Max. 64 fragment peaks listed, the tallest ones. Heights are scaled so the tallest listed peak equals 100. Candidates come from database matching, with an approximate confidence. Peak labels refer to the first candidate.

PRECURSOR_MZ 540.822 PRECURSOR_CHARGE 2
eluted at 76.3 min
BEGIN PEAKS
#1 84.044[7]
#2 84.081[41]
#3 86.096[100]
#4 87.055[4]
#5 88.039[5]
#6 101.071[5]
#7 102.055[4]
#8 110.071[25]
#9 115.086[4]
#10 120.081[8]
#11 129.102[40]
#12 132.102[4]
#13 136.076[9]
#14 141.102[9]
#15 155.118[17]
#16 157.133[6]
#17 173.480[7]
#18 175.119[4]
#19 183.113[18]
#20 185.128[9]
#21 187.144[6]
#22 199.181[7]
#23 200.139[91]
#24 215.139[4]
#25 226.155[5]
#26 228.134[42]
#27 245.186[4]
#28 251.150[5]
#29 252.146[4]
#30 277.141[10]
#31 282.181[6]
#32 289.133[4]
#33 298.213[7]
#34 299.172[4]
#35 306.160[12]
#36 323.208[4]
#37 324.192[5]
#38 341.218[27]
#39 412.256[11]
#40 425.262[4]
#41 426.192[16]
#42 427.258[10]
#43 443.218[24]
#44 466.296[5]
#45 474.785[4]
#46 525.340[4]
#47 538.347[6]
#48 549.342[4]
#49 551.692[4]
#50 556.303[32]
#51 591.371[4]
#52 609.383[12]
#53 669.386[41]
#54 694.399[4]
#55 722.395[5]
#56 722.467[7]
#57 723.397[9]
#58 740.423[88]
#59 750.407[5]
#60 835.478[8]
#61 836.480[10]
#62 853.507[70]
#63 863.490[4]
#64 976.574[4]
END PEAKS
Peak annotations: 86.096 -> imm. L/I, 87.055 -> a1, 110.071 -> imm. H, 157.133 -> int LA-CO, 185.128 -> int LA, 200.139 -> a2, 228.134 -> b2, 251.150 -> int IH, 289.133 -> y2-NH3, 298.213 -> int LLA, 306.160 -> y2, 323.208 -> b3-H2O, 324.192 -> b3-NH3, 341.218 -> b3, 412.256 -> b4, 426.192 -> y3-NH3, 427.258 -> y7 2+, 443.218 -> y3, 466.296 -> b8 2+, 525.340 -> b5, 556.303 -> y4, 669.386 -> y5, 723.397 -> y6-NH3, 740.423 -> y6, 836.480 -> y7-NH3, 853.507 -> y7
ID: NLLALIHRM - 0.99
Modified residues: none; Chemical formula: C48H85N15O11S; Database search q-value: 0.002; Neutral mass: 1079.629 Da; Order not fixed by the main ion series: N1-L2

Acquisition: The sample derives from Homo sapiens. The sample: run type: fraction series; strain: SK-N-MC expressing HLA-A*02:01; material: cells; health: Ewing sarcoma; treatment: interferon gamma; dose: 100 IU/mL; time: 24 h; extract: HLA class I peptides (bb7.2 immunoprecipitation); fraction: 10. The spectra come from peptides that were not subjected to protease digestion. How were the spectra acquired? On Orbitrap Fusion, using HCD.